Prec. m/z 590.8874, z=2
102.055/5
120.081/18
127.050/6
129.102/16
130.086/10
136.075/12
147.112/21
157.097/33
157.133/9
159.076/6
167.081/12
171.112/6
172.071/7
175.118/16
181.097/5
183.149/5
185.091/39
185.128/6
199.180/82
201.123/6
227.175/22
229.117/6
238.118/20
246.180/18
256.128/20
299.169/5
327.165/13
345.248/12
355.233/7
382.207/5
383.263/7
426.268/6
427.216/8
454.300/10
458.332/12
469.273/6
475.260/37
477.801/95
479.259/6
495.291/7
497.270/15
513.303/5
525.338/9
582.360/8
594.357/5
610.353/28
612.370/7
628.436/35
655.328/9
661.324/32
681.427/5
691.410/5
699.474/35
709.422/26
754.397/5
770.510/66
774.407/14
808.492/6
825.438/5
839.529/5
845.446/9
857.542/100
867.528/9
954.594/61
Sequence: LLPSAAGLLVVK
Confidence in the match: 99%
Other candidates: none found
Theoretical neutral mass: 1179.7591 Da
Matched intensity: 71%
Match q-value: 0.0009
Measured neutral mass: 1179.760 Da
Fragment assignments: y(1)-H2O 129.102 | y(1)-NH3 130.086 | y(1) 147.112 | internal PS-CO 157.097 | internal SA 159.076 | internal PS-H2O 167.081 | internal GL 171.112 | internal PS 185.091 | a(2) 199.180 | b(2) 227.175 | internal PSA-H2O 238.118 | y(2) 246.180 | internal PSA 256.128 | internal PSAA 327.165 | y(3) 345.248 | internal AGLL 355.233 | internal GLLV 383.263 | y(4) 458.332 | y(10)^2 477.801 | internal PSAAGL 497.270 | y(11)-H2O^2 525.338 | a(7) 582.360 | b(7) 610.353 | y(6) 628.436 | y(7) 699.474 | y(8) 770.510 | y(9)-H2O 839.529 | y(9) 857.542 | y(10) 954.594

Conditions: The sample: organism: Homo sapiens; material: ancient dental calculus; protein fraction: insoluble (GuHCl). Cleaved with trypsin.